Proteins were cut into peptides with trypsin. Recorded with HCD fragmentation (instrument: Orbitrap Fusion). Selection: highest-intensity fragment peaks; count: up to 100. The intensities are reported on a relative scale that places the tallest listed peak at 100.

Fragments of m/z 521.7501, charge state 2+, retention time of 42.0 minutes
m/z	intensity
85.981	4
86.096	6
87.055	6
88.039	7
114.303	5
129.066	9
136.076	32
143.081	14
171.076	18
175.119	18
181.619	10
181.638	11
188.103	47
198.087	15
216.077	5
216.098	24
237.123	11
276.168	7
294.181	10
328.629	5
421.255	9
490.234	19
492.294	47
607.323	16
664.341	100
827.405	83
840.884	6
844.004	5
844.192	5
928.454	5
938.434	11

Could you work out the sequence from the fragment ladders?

Charge 2+ and m/z 521.7501 put the neutral mass of the precursor at 1041.486 Da.

y series, C-terminal end first, starting from the mass of water plus a proton (19.018):
y1 175.119: +156.101 = R
y3 421.255: +246.136 = a gap that may be F + V (this step gives no order)
y4 492.294: +71.039 = A
y5 607.323: +115.029 = D
y6 664.341: +57.018 = G
y7 827.405: +163.064 = Y
y8 928.454: +101.049 = T
Whole peptide (MH+) minus the last y ion: 114.04 = N

Result: NTYGDA[246.136]R, incomplete where a mass is shown.

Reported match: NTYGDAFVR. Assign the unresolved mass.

Gap 246.136 -> FV (246.137)
Whole peptide: calculated 1041.488 Da, measured 1041.486.

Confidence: 99%
Identified fragments: 87.055 (a1), 88.039 (immonium D), 136.076 (immonium Y), 175.119 (y1), 188.103 (a2), 198.087 (b2-18), 216.098 (b2), 421.255 (y3), 492.294 (y4), 607.323 (y5), 664.341 (y6), 827.405 (y7), 928.454 (y8)